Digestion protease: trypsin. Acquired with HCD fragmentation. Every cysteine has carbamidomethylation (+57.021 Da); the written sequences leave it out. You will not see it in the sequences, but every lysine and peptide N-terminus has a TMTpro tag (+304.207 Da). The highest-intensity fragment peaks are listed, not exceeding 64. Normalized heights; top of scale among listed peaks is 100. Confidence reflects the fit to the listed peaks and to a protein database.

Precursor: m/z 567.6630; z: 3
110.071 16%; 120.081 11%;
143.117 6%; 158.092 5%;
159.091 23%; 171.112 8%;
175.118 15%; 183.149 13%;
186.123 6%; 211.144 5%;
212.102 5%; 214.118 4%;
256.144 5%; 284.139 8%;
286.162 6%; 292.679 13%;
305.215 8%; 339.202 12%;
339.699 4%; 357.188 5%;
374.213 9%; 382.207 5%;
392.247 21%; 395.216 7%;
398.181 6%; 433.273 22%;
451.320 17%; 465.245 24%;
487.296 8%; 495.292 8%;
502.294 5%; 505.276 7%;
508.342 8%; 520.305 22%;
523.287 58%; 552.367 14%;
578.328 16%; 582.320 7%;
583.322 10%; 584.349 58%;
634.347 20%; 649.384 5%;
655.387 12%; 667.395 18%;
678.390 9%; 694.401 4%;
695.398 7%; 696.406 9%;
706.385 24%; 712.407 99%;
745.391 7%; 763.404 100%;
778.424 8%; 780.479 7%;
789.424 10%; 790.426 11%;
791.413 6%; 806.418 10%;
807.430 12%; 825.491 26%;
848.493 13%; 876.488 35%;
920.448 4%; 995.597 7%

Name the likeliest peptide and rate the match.
QSWGLLGAPIQAR, 99%

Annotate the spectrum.
143.117 → int(GL-CO)
158.092 → y1-NH3
159.091 → Imm-W
171.112 → int(GL)
175.118 → y1
183.149 → int(PI-CO)
211.144 → int(PI)
292.679 → y5 2+
305.215 → cleaved tag
339.202 → int(PIQ)
357.188 → y3-NH3
374.213 → y3
433.273 → b1
487.296 → y4
502.294 → b2-H2O
520.305 → b2
584.349 → y5
655.387 → y6
678.390 → a3
706.385 → b3
712.407 → y7
745.391 → b4-H2O
763.404 → b4
825.491 → y8
848.493 → a5
876.488 → b5
995.597 → y10

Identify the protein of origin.
Coiled-coil domain-containing protein 22 (CCDC22, O60826), residues 258 to 270.

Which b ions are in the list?
b1, b2, b3, b4 and b5.

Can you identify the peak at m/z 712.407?
What appears at m/z 712.407 is y7, namely the last 7 residues (GAPIQAR), charge 1+.